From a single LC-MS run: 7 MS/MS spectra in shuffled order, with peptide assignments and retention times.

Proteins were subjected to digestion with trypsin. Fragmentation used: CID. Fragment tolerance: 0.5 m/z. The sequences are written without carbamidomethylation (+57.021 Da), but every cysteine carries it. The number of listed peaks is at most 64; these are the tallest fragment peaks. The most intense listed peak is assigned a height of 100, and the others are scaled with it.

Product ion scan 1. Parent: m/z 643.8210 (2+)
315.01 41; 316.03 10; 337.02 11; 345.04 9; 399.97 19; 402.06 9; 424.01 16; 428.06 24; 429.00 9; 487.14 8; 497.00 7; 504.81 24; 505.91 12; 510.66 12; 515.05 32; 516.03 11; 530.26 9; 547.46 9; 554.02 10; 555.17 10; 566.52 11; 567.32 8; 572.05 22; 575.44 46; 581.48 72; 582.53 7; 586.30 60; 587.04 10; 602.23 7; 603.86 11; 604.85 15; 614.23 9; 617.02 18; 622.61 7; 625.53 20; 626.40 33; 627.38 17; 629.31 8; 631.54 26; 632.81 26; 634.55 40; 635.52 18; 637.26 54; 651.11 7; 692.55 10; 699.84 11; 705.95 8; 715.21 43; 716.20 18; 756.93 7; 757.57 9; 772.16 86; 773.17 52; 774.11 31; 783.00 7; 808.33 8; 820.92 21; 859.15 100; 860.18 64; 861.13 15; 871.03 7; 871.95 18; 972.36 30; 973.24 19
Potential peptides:
* GPCLSGPICGLR [near certain]
What each peak is: 859.15 -> y8 | 772.16 -> y7 | 860.18 -> y8 M+1 | 773.17 -> y7 M+1 | 715.21 -> y6 | 315.01 -> b3 | 634.55 -> p-18^2 | 515.05 -> b5 | 972.36 -> y9 | 428.06 -> b4 | 572.05 -> b6 | 399.97 -> a4 | 973.24 -> y9 M+1 | 716.20 -> y6 M+1 | 516.03 -> b5 M+1 | 554.02 -> b6-18 | 429.00 -> b4 M+1 | 345.04 -> y3 | 497.00 -> b5-18 | 651.11 -> b7-18
RT: 46.1 min

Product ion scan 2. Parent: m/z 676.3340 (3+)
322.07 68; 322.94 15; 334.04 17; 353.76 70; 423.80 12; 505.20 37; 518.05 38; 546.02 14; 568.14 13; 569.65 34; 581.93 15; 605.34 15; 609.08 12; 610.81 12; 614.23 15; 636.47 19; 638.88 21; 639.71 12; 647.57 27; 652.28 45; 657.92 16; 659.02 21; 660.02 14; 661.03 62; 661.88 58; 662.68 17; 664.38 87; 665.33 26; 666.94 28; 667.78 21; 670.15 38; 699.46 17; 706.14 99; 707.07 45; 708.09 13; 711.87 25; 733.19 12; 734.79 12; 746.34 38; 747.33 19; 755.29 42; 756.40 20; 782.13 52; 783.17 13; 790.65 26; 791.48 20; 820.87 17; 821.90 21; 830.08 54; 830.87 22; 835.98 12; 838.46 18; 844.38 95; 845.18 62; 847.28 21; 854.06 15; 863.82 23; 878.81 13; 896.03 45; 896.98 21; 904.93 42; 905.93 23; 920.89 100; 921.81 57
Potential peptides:
* AFDLASKPEGFGTPTADFR [near certain]
What each peak is: 706.14 -> y6 | 353.76 -> y6^2 | 322.07 -> y2 | 661.03 -> b13^2 | 830.08 -> b8 | 707.07 -> y6 M+1 | 755.29 -> y14^2 | 904.93 -> y17^2 | 670.15 -> p-18^3 | 518.05 -> b5 | 647.57 -> y12^2 | 790.65 -> y15^2 | 711.87 -> y13^2 | 847.28 -> y16^2 or y8-17 | 334.04 -> b3 | 733.19 -> b7 | 609.08 -> y5 | 610.81 -> b12^2
RT: 57.2 min

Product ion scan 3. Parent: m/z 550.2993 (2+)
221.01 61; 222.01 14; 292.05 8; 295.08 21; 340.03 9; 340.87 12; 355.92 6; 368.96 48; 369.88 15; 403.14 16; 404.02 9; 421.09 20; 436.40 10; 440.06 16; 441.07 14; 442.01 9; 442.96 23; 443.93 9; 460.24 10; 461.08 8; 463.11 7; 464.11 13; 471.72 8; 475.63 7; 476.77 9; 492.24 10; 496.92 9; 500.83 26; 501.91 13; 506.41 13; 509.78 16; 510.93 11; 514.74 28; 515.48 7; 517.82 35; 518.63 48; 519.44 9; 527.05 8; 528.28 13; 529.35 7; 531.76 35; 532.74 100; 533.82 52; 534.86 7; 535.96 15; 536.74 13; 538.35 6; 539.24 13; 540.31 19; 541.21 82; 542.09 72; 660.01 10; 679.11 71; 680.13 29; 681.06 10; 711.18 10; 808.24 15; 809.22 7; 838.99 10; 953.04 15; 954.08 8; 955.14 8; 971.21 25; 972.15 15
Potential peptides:
* KYEPAAPPAR [very likely]
What each peak is: 541.21 -> p-18^2 | 679.11 -> y7 | 517.82 -> b4 | 680.13 -> y7 M+1 | 971.21 -> y9 | 421.09 -> b3 | 403.14 -> b3-18 | 440.06 -> y4 | 972.15 -> y9 M+1 | 808.24 -> y8 | 660.01 -> b6 | 340.03 -> y7^2 | 292.05 -> b2 | 809.22 -> y8 M+1 | 463.11 -> b9^2
RT: 19.2 min

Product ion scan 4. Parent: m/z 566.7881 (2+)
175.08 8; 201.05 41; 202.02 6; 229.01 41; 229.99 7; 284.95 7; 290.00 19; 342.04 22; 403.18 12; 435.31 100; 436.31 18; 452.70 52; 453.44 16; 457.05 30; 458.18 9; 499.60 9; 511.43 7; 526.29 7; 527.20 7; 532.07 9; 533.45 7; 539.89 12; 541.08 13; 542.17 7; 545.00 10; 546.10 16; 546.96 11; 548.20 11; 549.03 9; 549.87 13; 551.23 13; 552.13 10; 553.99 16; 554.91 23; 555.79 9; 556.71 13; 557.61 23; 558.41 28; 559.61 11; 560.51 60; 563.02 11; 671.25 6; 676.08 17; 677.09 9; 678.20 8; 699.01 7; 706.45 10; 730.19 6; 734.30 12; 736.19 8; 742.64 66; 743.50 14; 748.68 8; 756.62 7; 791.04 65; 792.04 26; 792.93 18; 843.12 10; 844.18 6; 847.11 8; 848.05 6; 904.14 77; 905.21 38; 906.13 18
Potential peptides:
* DIIDLCLDR [near certain]
What each peak is: 904.14 -> y7 | 791.04 -> y6 | 452.70 -> y7^2 | 229.01 -> b2 | 201.05 -> a2 | 905.21 -> y7 M+1 | 457.05 -> b4 | 792.04 -> y6 M+1 | 557.61 -> p-18^2 | 342.04 -> b3 | 290.00 -> y2 | 676.08 -> y5 | 546.10 -> y4-17 | 403.18 -> y3 | 563.02 -> y4 | 458.18 -> b4 M+1 | 677.09 -> y5 M+1 | 175.08 -> y1 | 730.19 -> b6
RT: 61.3 min

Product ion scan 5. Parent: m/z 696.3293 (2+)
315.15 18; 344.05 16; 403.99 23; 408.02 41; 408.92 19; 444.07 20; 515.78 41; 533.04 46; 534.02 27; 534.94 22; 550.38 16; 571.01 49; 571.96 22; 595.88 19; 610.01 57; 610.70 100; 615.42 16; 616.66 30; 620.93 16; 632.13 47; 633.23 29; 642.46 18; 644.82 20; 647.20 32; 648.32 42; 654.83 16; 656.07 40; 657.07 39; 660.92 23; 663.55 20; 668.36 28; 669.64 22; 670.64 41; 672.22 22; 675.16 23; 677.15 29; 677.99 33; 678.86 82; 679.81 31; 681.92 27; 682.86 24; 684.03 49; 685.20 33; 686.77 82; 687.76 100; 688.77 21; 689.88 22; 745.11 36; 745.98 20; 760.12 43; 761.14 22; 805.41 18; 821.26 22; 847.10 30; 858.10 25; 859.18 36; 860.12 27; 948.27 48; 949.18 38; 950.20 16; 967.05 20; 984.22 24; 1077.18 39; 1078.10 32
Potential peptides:
* NSLETYIYNM(+15.99)K [near certain]
What each peak is: 571.01 -> y4 | 684.03 -> y5 | 948.27 -> y7 | 408.02 -> y3 | 1077.18 -> y8 | 1078.10 -> y8 M+1 | 847.10 -> y6 | 984.22 -> b8 | 821.26 -> b7 | 571.96 -> y4 M+1 | 444.07 -> b4 | 595.88 -> y9^2
RT: 47.2 min

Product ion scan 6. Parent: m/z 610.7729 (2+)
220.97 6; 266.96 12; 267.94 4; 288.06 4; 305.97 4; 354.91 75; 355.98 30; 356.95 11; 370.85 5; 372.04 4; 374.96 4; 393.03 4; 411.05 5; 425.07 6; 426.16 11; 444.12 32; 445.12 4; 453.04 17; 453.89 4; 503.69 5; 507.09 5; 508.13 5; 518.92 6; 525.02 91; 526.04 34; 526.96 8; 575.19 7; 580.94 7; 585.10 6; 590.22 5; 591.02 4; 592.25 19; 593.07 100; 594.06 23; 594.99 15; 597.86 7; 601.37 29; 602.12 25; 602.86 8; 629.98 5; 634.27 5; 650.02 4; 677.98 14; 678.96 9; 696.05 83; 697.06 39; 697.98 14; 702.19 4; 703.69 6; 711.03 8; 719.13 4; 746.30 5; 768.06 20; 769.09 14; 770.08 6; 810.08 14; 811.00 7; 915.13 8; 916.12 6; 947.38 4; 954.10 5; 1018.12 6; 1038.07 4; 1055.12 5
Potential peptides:
* ASFFGWNGSTF [near certain]
What each peak is: 525.02 -> y5 | 696.05 -> b6 | 697.06 -> b6 M+1 | 526.04 -> y5 M+1 | 601.37 -> p-18^2 | 768.06 -> y7 | 453.04 -> b4 | 810.08 -> b7 | 677.98 -> b6-18 | 266.96 -> y2 | 915.13 -> y8 | 711.03 -> y6 | 811.00 -> b7 M+1 | 916.12 -> y8 M+1 | 425.07 -> a4 | 411.05 -> y4 | 1055.12 -> b10 | 954.10 -> b9 | 305.97 -> b3 | 453.89 -> b4 M+1 | 393.03 -> y4-18
RT: 83.7 min

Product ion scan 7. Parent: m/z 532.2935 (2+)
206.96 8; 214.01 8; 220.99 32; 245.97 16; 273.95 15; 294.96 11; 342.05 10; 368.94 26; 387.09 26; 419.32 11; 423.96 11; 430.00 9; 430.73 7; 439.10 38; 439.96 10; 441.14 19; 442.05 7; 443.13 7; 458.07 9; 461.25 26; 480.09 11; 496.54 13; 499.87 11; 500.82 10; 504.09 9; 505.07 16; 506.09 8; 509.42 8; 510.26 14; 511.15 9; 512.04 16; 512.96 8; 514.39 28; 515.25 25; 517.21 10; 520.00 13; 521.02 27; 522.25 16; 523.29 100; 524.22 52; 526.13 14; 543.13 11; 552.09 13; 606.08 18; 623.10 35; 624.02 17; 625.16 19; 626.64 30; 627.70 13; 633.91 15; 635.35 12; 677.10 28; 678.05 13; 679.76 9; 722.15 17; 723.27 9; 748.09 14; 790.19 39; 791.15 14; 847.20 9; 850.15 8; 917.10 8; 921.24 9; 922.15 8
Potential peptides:
* AAAQVAIYEK [near certain]
What each peak is: 523.29 -> p-18^2 | 439.10 -> y3 | 623.10 -> y5 | 461.25 -> y8^2 | 625.16 -> b7 | 441.14 -> b5 | 624.02 -> y5 M+1 | 722.15 -> y6 | 512.04 -> b6 | 552.09 -> y4 | 423.96 -> b5-17 | 342.05 -> b4 | 439.96 -> y3 M+1 | 921.24 -> y8 | 723.27 -> y6 M+1 | 850.15 -> y7 | 214.01 -> b3 | 917.10 -> b9 | 442.05 -> b5 M+1
RT: 29.0 min